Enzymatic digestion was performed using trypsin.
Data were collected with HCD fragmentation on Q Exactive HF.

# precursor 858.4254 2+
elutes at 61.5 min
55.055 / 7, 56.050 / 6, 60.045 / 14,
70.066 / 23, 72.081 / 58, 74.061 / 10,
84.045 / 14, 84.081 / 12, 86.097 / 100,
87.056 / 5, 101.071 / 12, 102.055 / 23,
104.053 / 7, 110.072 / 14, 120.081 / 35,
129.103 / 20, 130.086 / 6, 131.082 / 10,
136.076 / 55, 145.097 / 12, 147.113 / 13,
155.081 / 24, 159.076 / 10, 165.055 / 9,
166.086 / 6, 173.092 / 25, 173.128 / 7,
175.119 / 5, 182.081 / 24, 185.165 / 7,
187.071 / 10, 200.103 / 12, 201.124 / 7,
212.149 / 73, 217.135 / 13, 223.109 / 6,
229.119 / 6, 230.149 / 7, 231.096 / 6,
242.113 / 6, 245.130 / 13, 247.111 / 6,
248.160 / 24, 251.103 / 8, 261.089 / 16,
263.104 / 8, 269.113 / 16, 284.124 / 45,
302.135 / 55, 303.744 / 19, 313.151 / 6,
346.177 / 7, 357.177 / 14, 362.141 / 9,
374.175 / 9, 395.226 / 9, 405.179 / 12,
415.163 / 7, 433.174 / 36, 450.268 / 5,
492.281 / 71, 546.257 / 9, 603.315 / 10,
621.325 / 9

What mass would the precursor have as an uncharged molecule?
1714.836 Da, the result of (m/z minus 1.00728) times 2.

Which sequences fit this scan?
#1 ATEMIVM(ox)GFVEPFTK 0.99

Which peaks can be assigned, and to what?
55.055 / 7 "n/a", 56.050 / 6 "n/a", 60.045 / 14 "n/a",
70.066 / 23 "Imm-P", 72.081 / 58 "Imm-V", 74.061 / 10 "Imm-T",
84.045 / 14 "Imm-E-H2O", 84.081 / 12 "Imm-K-NH3", 86.097 / 100 "Imm-L/I",
87.056 / 5 "n/a", 101.071 / 12 "n/a", 102.055 / 23 "Imm-E",
104.053 / 7 "Imm-M", 110.072 / 14 "n/a", 120.081 / 35 "Imm-F",
129.103 / 20 "y1-H2O", 130.086 / 6 "y1-NH3", 131.082 / 10 "n/a",
136.076 / 55 "n/a", 145.097 / 12 "a2", 147.113 / 13 "y1",
155.081 / 24 "b2-H2O", 159.076 / 10 "n/a", 165.055 / 9 "n/a",
166.086 / 6 "n/a", 173.092 / 25 "b2", 173.128 / 7 "n/a",
175.119 / 5 "n/a", 182.081 / 24 "n/a", 185.165 / 7 "n/a",
187.071 / 10 "n/a", 200.103 / 12 "n/a", 201.124 / 7 "internal-VE-CO",
212.149 / 73 "n/a", 217.135 / 13 "internal-MI-CO", 223.109 / 6 "n/a",
229.119 / 6 "internal-VE", 230.149 / 7 "y2-H2O", 231.096 / 6 "internal-TE",
242.113 / 6 "n/a", 245.130 / 13 "internal-MI", 247.111 / 6 "internal-VM(ox)",
248.160 / 24 "y2", 251.103 / 8 "n/a", 261.089 / 16 "internal-EM",
263.104 / 8 "n/a", 269.113 / 16 "n/a", 284.124 / 45 "b3-H2O",
302.135 / 55 "b3", 303.744 / 19 "n/a", 313.151 / 6 "n/a",
346.177 / 7 "internal-PFT", 357.177 / 14 "n/a", 362.141 / 9 "n/a",
374.175 / 9 "internal-EMI", 395.226 / 9 "y3", 405.179 / 12 "a4",
415.163 / 7 "b4-H2O", 433.174 / 36 "b4", 450.268 / 5 "n/a",
492.281 / 71 "y4", 546.257 / 9 "b5", 603.315 / 10 "y5-H2O",
621.325 / 9 "y5"

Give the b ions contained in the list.
b2, b3, b4 and b5.

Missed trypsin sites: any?
No.

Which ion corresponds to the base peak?
m/z 86.097 is labelled Imm-L/I, which refers to the immonium ion of leucine or isoleucine.